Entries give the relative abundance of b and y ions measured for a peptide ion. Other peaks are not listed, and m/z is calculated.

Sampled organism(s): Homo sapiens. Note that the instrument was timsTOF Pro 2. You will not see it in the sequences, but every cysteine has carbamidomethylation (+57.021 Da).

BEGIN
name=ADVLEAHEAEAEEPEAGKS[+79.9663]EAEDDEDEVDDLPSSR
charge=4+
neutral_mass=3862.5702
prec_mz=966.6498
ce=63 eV
- 286.140[43] = b3
- 349.183[24] = y3
- 446.236[100] = y4
- 528.266[32] = b5
- 559.320[69] = y5
- 599.304[34] = b6
- 633.286[52] = b12++
- 674.347[37] = y6
- 697.807[27] = b13++
- 736.362[41] = b7
- 789.374[79] = y7
- 846.348[40] = y15++
- 865.405[47] = b8
- 874.884[32] = b17++
- 888.442[37] = y8
- 936.442[29] = b9
- 1065.485[37] = b10
- 1132.512[26] = y10
- 1136.522[22] = b11
- 1186.992[26] = b22++
- 1235.492[40] = y22++
- 1244.505[36] = b23++
- 1265.564[46] = b12
- 1302.019[25] = b24++
- 1364.535[32] = y24++
- 1366.540[21] = b25++
- 1376.581[13] = y12
- 1394.607[52] = b13
- 1424.054[26] = b26++
- 1488.575[15] = b27++
- 1491.608[34] = y13
- 1620.702[23] = b15
- 1653.136[23] = b30++
- 1748.761[15] = b17
END

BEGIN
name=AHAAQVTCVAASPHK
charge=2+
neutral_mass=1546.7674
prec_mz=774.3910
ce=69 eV
- 209.103[49] = b2
- 280.140[100] = b3
- 284.172[18] = y2
- 351.178[44] = b4
- 381.224[63] = y3
- 468.257[13] = y4
- 479.236[45] = b5
- 539.294[15] = y5
- 578.305[31] = b6
- 610.331[30] = y6
- 679.352[17] = b7
- 709.399[26] = y7
- 839.383[14] = b8
- 869.430[28] = y8
- 938.451[23] = b9
- 970.477[32] = y9
- 1009.488[11] = b10
- 1069.546[40] = y10
- 1080.526[24] = b11
- 1167.557[9] = b12
- 1197.604[28] = y11
- 1268.642[25] = y12
- 1339.679[14] = y13
END

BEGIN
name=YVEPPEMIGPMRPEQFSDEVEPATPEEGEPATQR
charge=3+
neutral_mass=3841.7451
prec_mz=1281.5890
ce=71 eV
- 263.139[54] = b2
- 392.182[85] = b3
- 404.225[61] = y3
- 557.262[100] = y10++
- 572.315[60] = y5
- 607.786[85] = y11++
- 691.831[76] = y13++
- 701.358[10] = y6
- 758.379[41] = y7
- 846.370[74] = b7
- 870.408[60] = y16++
- 887.422[87] = y8
- 951.450[76] = b16++
- 959.454[46] = b8
- 1016.464[46] = y9
- 1016.476[50] = b9
- 1113.517[40] = y10
- 1113.529[50] = b10
- 1166.535[46] = b20++
- 1214.565[25] = y11
- 1231.056[70] = b21++
- 1382.655[58] = y13
- 1414.146[66] = y25++
- 1511.697[59] = y14
- 1564.719[35] = y28++
- 1610.766[52] = y15
- 1677.766[41] = y30++
END

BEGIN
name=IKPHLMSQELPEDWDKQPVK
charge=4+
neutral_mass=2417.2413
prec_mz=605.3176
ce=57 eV
- 242.186[44] = b2
- 246.181[57] = y2
- 343.234[84] = y3
- 404.231[7] = b7++
- 471.293[81] = y4
- 476.298[100] = b4
- 589.324[21] = b10++
- 589.382[23] = b5
- 599.388[30] = y5
- 621.312[46] = y10++
- 714.414[46] = y6
- 720.423[27] = b6
- 807.455[41] = b7
- 900.494[43] = y7
- 935.513[31] = b8
- 1015.521[37] = y8
- 1064.556[55] = b9
- 1144.563[31] = y9
- 1177.640[32] = b10
- 1241.616[66] = y10
END

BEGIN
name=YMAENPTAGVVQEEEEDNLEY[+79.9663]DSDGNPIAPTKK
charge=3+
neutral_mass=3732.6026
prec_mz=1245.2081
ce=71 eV
- 275.208[20] = y2
- 295.111[26] = b2
- 366.148[42] = b3
- 376.255[12] = y3
- 377.745[7] = y7++
- 473.308[100] = y4
- 495.191[24] = b4
- 544.345[24] = y5
- 609.234[28] = b5
- 657.429[6] = y6
- 706.286[11] = b6
- 743.335[11] = y13++
- 754.482[50] = y7
- 807.334[2] = b7
- 807.856[12] = y14++
- 864.398[4] = y15++
- 868.525[8] = y8
- 878.371[13] = b8
- 921.419[9] = y16++
- 925.547[9] = y9
- 935.393[11] = b9
- 978.933[10] = y17++
- 1034.461[5] = b10
- 1040.573[6] = y10
- 1043.454[6] = y18++
- 1107.976[10] = y19++
- 1127.605[6] = y11
- 1133.530[10] = b11
- 1237.018[10] = y21++
- 1242.632[2] = y12
- 1261.588[2] = b12
- 1301.047[9] = y22++
- 1350.582[8] = y23++
- 1390.631[6] = b13
- 1400.116[8] = y24++
- 1428.627[13] = y25++
- 1464.145[12] = y26++
- 1485.662[2] = y13
- 1514.669[11] = y27++
- 1563.195[8] = y28++
- 1614.705[5] = y14
- 1620.217[10] = y29++
- 1648.716[3] = b15
- 1684.738[12] = y30++
- 1720.257[2] = y31++
- 1794.256[7] = b32++
- 1892.786[9] = b17
END

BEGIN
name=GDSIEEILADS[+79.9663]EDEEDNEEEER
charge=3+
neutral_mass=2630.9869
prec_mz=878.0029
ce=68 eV
- 175.119[23] = y1
- 217.106[17] = y3++
- 260.088[26] = b3
- 304.162[100] = y2
- 373.172[18] = b4
- 433.204[40] = y3
- 502.214[15] = b5
- 562.247[79] = y4
- 631.257[17] = b6
- 691.289[45] = y5
- 744.341[42] = b7
- 795.260[21] = y12++
- 805.332[82] = y6
- 852.773[11] = y13++
- 857.425[6] = b8
- 888.292[11] = y14++
- 920.359[55] = y7
- 928.462[20] = b9
- 944.834[21] = y15++
- 1001.376[20] = y16++
- 1043.489[5] = b10
- 1049.402[35] = y8
- 1178.444[7] = y9
- 1230.477[7] = y20++
- 1293.471[12] = y10
- 1339.530[13] = b12
- 1422.514[27] = y11
- 1583.600[6] = b14
- 1589.512[12] = y12
- 1704.539[8] = y13
- 1775.576[8] = y14
- 1888.660[8] = y15
END

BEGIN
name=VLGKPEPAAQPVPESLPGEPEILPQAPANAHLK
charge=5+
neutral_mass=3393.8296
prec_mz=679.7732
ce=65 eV
- 291.672[85] = y5++
- 397.256[22] = y3
- 411.235[99] = y8++
- 468.293[32] = y4
- 495.329[71] = b5
- 523.791[100] = y10++
- 582.336[83] = y5
- 624.372[47] = b6
- 653.373[74] = y6
- 750.426[66] = y7
- 792.461[48] = b8
- 821.463[63] = y8
- 863.499[64] = b9
- 991.539[49] = y19++
- 991.557[10] = b10
- 1046.574[64] = y10
- 1159.658[53] = y11
- 1187.678[10] = b12
- 1371.739[45] = b27++
- 1781.954[33] = y17
END

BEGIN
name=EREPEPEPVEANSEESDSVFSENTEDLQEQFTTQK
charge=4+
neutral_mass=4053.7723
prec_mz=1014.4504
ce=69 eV
- 275.171[56] = y2
- 376.219[53] = y3
- 415.194[33] = b3
- 434.196[98] = b7++
- 477.267[85] = y4
- 596.778[87] = b10++
- 619.307[77] = y10++
- 624.335[61] = y5
- 632.296[65] = b11++
- 641.289[100] = b5
- 689.318[42] = b12++
- 732.834[82] = b13++
- 752.394[30] = y6
- 797.355[48] = b14++
- 861.876[46] = b15++
- 867.384[45] = b7
- 881.436[38] = y7
- 964.437[100] = b8
- 1006.422[70] = b18++
- 1009.495[30] = y8
- 1063.505[47] = b9
- 1122.579[26] = y9
- 1192.548[24] = b10
- 1231.546[37] = y21++
- 1237.606[56] = y10
- 1294.549[61] = b23++
- 1366.649[10] = y11
- 1377.628[52] = b12
- 1467.696[35] = y12
- 1594.705[42] = y28++
- 1722.745[29] = b15
- 1809.777[19] = b16
- 1924.804[20] = b17
END

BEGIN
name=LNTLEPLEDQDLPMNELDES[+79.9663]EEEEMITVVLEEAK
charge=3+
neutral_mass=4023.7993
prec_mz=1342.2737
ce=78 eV
- 218.150[27] = y2
- 228.134[19] = b2
- 329.182[64] = b3
- 347.193[22] = y3
- 442.266[19] = b4
- 476.235[75] = y4
- 571.309[67] = b5
- 589.319[69] = y5
- 668.361[11] = b6
- 688.388[100] = y6
- 695.860[19] = y12++
- 781.445[76] = b7
- 787.456[40] = y7
- 888.504[65] = y8
- 910.488[20] = b8
- 1001.588[28] = y9
- 1025.515[17] = b9
- 1030.437[38] = y17++
- 1086.979[15] = y18++
- 1132.628[18] = y10
- 1153.573[10] = b10
- 1261.671[4] = y11
- 1268.600[7] = b11
- 1274.042[16] = y21++
- 1322.568[29] = y22++
- 1379.110[19] = y23++
- 1381.685[15] = b12
- 1390.713[23] = y12
- 1500.653[25] = y25++
- 1519.756[4] = y13
- 1558.167[11] = y26++
- 1609.778[28] = b14
- 1648.799[8] = y14
- 1679.230[13] = y28++
- 1723.821[10] = b15
- 1727.756[22] = y29++
- 1792.278[19] = y30++
- 1815.797[11] = y15
- 1852.863[8] = b16
- 1944.840[13] = y16
- 1965.947[4] = b17
END

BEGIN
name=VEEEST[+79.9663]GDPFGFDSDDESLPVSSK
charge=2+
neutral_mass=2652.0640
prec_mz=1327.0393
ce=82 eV
- 229.118[100] = b2
- 234.145[83] = y2
- 321.177[60] = y3
- 358.161[55] = b3
- 420.245[58] = y4
- 487.203[41] = b4
- 517.298[90] = y5
- 574.235[42] = b5
- 630.382[63] = y6
- 717.414[25] = y7
- 846.457[55] = y8
- 961.484[44] = y9
- 1076.511[24] = y10
- 1278.570[80] = y12
END

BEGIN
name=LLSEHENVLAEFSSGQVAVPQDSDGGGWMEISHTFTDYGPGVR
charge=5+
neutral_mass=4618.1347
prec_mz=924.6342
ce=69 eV
- 175.119[50] = y1
- 314.207[70] = b3
- 331.209[18] = y3
- 412.201[51] = b7++
- 428.262[45] = y4
- 443.250[54] = b4
- 485.283[36] = y5
- 553.796[59] = b10++
- 580.309[38] = b5
- 618.317[60] = b11++
- 648.346[57] = y6
- 668.818[71] = y12++
- 691.851[46] = b12++
- 709.352[22] = b6
- 725.360[47] = y13++
- 735.367[40] = b13++
- 763.373[42] = y7
- 789.881[34] = y14++
- 807.394[30] = b15++
- 823.394[44] = b7
- 855.401[54] = y15++
- 864.421[52] = y8
- 871.423[51] = b16++
- 922.463[93] = b8
- 956.476[48] = b18++
- 1005.462[34] = y18++
- 1011.489[44] = y9
- 1033.973[29] = y19++
- 1035.547[100] = b9
- 1106.584[83] = b10
- 1112.537[43] = y10
- 1118.566[43] = b21++
- 1135.003[44] = y21++
- 1235.627[17] = b11
- 1249.596[30] = y11
- 1256.545[30] = y23++
- 1305.072[39] = y24++
- 1336.628[16] = y12
- 1354.606[36] = y25++
- 1382.695[34] = b12
- 1449.712[36] = y13
- 1469.727[34] = b13
- 1578.755[23] = y14
- 1741.839[7] = b16
END

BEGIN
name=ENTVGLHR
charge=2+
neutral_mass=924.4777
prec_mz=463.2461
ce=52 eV
- 175.119[21] = y1
- 244.093[18] = b2
- 312.178[47] = y2
- 345.140[21] = b3
- 425.262[51] = y3
- 482.283[100] = y4
- 501.230[17] = b5
- 581.352[88] = y5
- 682.399[21] = y6
- 796.442[18] = y7
END